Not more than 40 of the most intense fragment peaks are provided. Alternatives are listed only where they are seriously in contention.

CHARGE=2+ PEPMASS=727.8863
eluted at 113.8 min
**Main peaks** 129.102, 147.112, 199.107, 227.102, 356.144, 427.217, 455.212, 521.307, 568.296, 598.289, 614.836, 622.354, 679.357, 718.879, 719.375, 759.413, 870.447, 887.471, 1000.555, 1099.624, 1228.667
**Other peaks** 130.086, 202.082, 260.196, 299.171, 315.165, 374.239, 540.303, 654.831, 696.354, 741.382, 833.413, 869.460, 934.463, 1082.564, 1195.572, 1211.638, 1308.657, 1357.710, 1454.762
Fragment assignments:
147.112 → y(1)
260.196 → y(2)
374.239 → y(3)
521.307 → y(4)
622.354 → y(5)
759.413 → y(6)
887.471 → y(7)
1000.555 → y(8)
1099.624 → y(9)
1228.667 → y(10)
614.836 → y(10)++
1357.710 → y(11)
679.357 → y(11)++
227.102 → b(2)
356.144 → b(3)
455.212 → b(4)
568.296 → b(5)
696.354 → b(6)
833.413 → b(7)
934.463 → b(8)
1195.572 → b(10)
598.289 → b(10)++
1308.657 → b(11)
654.831 → b(11)++
129.102 → y(1)-H2O
130.086 → y(1)-NH3
869.460 → y(7)-H2O
870.447 → y(7)-NH3
1211.638 → y(10)-NH3
199.107 → a(2)
427.217 → a(4)
540.303 → a(5)
718.879 → precursor-H2O++
719.375 → precursor-NH3++
1454.762 → precursor
Top candidate: PEEVIQHTFNLK, secure, 99%
Formula: C66H103N17O20
Monoisotopic mass: 1453.7565 Da
Bonds covered: 11 of 11
Specificity: one end was not made by the enzyme

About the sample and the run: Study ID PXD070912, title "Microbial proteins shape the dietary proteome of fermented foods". Sample conditions: material: tempeh; extract: SDS lysate, S-Trap tryptic peptides. Protease used: trypsin. Instrument: Orbitrap Exploris 480, HCD.